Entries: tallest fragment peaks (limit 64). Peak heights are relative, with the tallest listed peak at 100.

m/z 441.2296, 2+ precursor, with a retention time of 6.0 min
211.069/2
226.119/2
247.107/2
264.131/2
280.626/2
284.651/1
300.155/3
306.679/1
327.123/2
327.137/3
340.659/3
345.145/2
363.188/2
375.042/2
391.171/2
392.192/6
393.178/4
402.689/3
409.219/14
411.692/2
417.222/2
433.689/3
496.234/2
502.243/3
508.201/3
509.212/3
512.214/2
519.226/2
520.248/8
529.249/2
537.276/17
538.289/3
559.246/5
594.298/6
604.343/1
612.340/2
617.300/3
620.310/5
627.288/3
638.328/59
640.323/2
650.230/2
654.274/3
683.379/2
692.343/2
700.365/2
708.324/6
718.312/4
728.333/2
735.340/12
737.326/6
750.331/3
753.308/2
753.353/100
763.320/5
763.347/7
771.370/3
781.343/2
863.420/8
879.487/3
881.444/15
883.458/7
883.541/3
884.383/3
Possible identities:
  KDTQYAR	98%
Modified residues: none; Calculated mass: 880.4403 Da; Error: +4.9 ppm; Matched intensity: 62%; Backbone bonds with an ion: 4 of 6; From protein: Uncharacterized protein (CCNA_00398, A0A0H3C6R0); Order taken from the database: Y5-R7
Interpreted peaks:
y3 409.219
y4 537.276
y5 638.328
y6 753.353
y3-NH3 392.192
y4-NH3 520.248
y5-H2O 620.310
y6-H2O 735.340
b2-H2O 226.119
p 881.444
int. TQY 393.178
int. DTQY 508.201

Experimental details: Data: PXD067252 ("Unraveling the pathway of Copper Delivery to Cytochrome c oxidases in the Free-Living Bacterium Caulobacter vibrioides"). Sample species: Caulobacter vibrioides NA1000. Conditions of this sample: strain: NA1000; material: whole cells. Enzymatic digestion was performed using trypsin. Spectra were acquired on timsTOF Pro.